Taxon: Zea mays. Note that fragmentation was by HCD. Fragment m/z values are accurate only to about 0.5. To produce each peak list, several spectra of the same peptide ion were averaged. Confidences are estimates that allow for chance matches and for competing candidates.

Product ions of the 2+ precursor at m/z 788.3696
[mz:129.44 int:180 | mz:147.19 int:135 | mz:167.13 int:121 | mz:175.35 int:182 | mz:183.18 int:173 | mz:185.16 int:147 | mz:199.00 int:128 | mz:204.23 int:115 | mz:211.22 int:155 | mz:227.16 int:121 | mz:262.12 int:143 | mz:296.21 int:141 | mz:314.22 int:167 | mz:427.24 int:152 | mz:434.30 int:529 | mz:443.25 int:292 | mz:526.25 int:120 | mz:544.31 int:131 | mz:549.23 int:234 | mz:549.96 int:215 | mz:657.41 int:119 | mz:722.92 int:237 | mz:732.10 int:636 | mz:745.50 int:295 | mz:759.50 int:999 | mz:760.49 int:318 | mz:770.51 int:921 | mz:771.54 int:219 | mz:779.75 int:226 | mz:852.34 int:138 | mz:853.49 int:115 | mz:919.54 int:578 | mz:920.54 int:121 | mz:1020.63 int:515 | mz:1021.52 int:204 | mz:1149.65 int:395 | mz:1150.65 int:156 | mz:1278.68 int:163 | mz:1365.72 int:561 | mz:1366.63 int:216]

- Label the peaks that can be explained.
  y_1	175.35
y_2	262.12
y_4	434.30
y_5	549.23
y_7	759.50
y_8	919.54
y_9	1020.63
y_10	1149.65
y_11	1278.68
y_12	1365.72
y_13^2+	732.10
b_2	211.22
b_4	427.24
b_6	657.41
y_13-H2O^2+	722.92
a_2	183.18
prec-H2O^2+	779.75
y_7 iso1	760.49
y_8 iso1	920.54
y_9 iso1	1021.52
y_10 iso1	1150.65
y_12 iso1	1366.63

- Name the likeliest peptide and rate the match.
  LPSEETC[+57.0215]PLDATSR
Probability correct: 99%

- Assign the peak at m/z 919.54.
  That peak, m/z 919.54, is y_8: the last 8 residues (CPLDATSR), charge 1+.

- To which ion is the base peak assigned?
  The peak at m/z 759.50 belongs to y_7, i.e. the last 7 residues (PLDATSR), charge 1+.

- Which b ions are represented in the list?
  b2, b4 and b6.